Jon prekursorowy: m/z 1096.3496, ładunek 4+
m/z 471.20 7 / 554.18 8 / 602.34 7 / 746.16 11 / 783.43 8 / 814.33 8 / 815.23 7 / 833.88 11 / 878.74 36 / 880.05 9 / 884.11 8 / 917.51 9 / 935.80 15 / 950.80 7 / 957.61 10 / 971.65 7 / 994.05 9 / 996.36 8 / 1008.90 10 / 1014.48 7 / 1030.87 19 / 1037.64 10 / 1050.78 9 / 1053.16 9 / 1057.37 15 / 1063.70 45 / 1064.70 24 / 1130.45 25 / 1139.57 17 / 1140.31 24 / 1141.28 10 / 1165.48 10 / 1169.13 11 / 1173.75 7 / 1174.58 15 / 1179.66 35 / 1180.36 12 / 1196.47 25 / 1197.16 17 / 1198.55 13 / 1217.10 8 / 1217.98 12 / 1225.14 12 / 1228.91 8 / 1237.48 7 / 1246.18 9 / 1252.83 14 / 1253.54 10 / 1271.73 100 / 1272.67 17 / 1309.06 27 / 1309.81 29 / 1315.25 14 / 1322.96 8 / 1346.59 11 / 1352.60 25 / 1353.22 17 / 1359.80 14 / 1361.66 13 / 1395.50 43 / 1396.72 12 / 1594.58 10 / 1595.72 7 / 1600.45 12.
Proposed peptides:
  SLEEIYLFSLPIKESEIIDFFLGASLKDEVLKIMPVQK: very likely
Modifications: none
Chemical formula: C206H329N43O59S
Theoretical neutral mass: 4381.3787 Da
Matched intensity: 23%
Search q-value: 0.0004
Protein: Small ribosomal subunit protein uS5 (RPS2, P15880)
Residues: 77-114
Observed mass: 4381.369 Da
Annotated peaks:
m/z 471.20 7 = y4 / 554.18 8 = b5-H2O / 602.34 7 = y5 / 746.16 11 = unknown / 783.43 8 = unknown / 814.33 8 = y14^2+ / 815.23 7 = unknown / 833.88 11 = unknown / 878.74 36 = y23^3+ or y16^2+ / 880.05 9 = unknown / 884.11 8 = unknown / 917.51 9 = unknown / 935.80 15 = unknown / 950.80 7 = y25^3+ / 957.61 10 = unknown / 971.65 7 = unknown / 994.05 9 = unknown / 996.36 8 = unknown / 1008.90 10 = unknown / 1014.48 7 = unknown / 1030.87 19 = unknown / 1037.64 10 = y9-H2O / 1050.78 9 = unknown / 1053.16 9 = b18^2+ / 1057.37 15 = unknown / 1063.70 45 = y28^3+ / 1064.70 24 = unknown / 1130.45 25 = unknown / 1139.57 17 = y20^2+ / 1140.31 24 = unknown / 1141.28 10 = unknown / 1165.48 10 = unknown / 1169.13 11 = unknown / 1173.75 7 = unknown / 1174.58 15 = unknown / 1179.66 35 = unknown / 1180.36 12 = unknown / 1196.47 25 = y21^2+ / 1197.16 17 = unknown / 1198.55 13 = unknown / 1217.10 8 = unknown / 1217.98 12 = unknown / 1225.14 12 = unknown / 1228.91 8 = unknown / 1237.48 7 = unknown / 1246.18 9 = unknown / 1252.83 14 = y22^2+ / 1253.54 10 = unknown / 1271.73 100 = unknown / 1272.67 17 = unknown / 1309.06 27 = y34^3+ or y23-NH3^2+ / 1309.81 29 = unknown / 1315.25 14 = unknown / 1322.96 8 = unknown / 1346.59 11 = unknown / 1352.60 25 = unknown / 1353.22 17 = unknown / 1359.80 14 = unknown / 1361.66 13 = unknown / 1395.50 43 = unknown / 1396.72 12 = unknown / 1594.58 10 = y28^2+ / 1595.72 7 = unknown / 1600.45 12 = unknown.

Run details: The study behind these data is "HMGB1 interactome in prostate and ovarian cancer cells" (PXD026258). Species: Homo sapiens. Conditions of this sample: material: cancer cells. For digestion, trypsin was used. Spectra were acquired by CID fragmentation; the instrument was LTQ Orbitrap Velos. Low-resolution MS/MS; allow 0.5 m/z on fragment masses.